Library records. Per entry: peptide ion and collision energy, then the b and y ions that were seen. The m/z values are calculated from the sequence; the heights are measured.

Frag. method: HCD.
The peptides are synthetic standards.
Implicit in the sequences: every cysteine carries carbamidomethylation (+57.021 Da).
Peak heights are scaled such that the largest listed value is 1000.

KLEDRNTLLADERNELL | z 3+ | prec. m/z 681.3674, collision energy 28
132.102 -> I=260 <y1>
242.186 -> I=80 <b2>
245.186 -> I=110 <y2>
429.227 -> I=150 <b7^2+>
485.769 -> I=630 <b8^2+>
542.311 -> I=480 <b9^2+>
577.830 -> I=190 <b10^2+>
635.344 -> I=260 <b11^2+>
773.415 -> I=400 <y6>
777.915 -> I=40 <b13^2+>
778.923 -> I=130 <y13^2+>
834.937 -> I=70 <b14^2+>
836.437 -> I=200 <y14^2+>
888.442 -> I=290 <y7>
899.458 -> I=660 <b15^2+>
900.958 -> I=710 <y15^2+>
956.000 -> I=460 <b16^2+>
957.500 -> I=1000 <y16^2+>
959.479 -> I=580 <y8>
970.532 -> I=140 <b8>
1072.563 -> I=440 <y9>
1185.647 -> I=50 <y10>

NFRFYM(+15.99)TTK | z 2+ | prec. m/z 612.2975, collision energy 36
147.113 -> I=1000 <y1>
248.160 -> I=820 <y2>
262.119 -> I=130 <b2>
349.208 -> I=280 <y3>
364.679 -> I=60 <b5^2+>
418.220 -> I=330 <b3>
438.197 -> I=130 <b6^2+>
496.244 -> I=50 <y4>
565.288 -> I=230 <b4>
728.352 -> I=760 <b5>
806.375 -> I=130 <y6>
875.387 -> I=370 <b6>
976.435 -> I=190 <b7>
1077.482 -> I=120 <b8>

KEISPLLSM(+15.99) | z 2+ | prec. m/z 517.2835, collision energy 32
166.053 -> I=700 <y1>
253.085 -> I=1000 <y2>
258.145 -> I=30 <b2>
278.160 -> I=10 <b5^2+>
366.169 -> I=130 <y3>
371.229 -> I=150 <b3>
458.261 -> I=120 <b4>
479.253 -> I=10 <y4>
555.314 -> I=50 <b5>
576.306 -> I=110 <y5>
663.338 -> I=40 <y6>
668.398 -> I=360 <b6>
781.482 -> I=410 <b7>
868.514 -> I=150 <b8>

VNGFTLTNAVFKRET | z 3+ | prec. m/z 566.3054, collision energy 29
120.066 -> I=30 <y1>
214.119 -> I=250 <b2>
271.140 -> I=110 <b3>
340.690 -> I=20 <y5^2+>
405.209 -> I=100 <y3>
425.743 -> I=20 <y7^2+>
482.764 -> I=70 <y8^2+>
533.288 -> I=380 <y9^2+>
589.830 -> I=370 <y10^2+>
632.340 -> I=30 <b6>
640.354 -> I=1000 <y11^2+>
680.373 -> I=240 <y5>
713.888 -> I=230 <y12^2+>
724.904 -> I=20 <b13^2+>
733.388 -> I=70 <b7>
742.399 -> I=960 <y13^2+>
779.441 -> I=140 <y6>
799.420 -> I=540 <y14^2+>
850.478 -> I=100 <y7>
964.521 -> I=130 <y8>
1065.569 -> I=190 <y9>
1178.653 -> I=50 <y10>
1279.700 -> I=40 <y11>